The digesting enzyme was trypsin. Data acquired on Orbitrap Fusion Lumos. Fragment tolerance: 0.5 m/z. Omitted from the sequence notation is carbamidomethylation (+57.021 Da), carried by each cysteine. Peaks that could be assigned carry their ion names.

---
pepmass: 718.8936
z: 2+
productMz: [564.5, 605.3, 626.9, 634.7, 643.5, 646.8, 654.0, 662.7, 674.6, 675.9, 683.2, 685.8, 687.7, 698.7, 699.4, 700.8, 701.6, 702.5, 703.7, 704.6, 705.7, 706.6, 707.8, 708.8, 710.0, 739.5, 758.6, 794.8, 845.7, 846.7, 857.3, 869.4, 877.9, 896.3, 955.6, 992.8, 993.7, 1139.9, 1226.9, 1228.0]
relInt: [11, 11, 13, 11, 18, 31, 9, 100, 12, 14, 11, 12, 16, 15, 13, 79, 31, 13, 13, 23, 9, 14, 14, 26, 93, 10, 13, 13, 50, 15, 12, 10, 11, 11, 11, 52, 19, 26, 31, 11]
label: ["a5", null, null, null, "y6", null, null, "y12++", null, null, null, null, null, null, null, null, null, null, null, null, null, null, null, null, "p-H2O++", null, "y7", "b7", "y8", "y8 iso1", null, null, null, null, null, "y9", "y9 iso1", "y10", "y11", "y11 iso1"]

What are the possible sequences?
LPSFFSDVNGLIK
Match confidence: 99%
Competing matches: none

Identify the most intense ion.
The signal at m/z 662.7 is annotated y12++: the last 12 residues (PSFFSDVNGLIK), charge 2+.

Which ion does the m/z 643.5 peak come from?
The signal at m/z 643.5 is annotated y6: the last 6 residues (VNGLIK), charge 1+.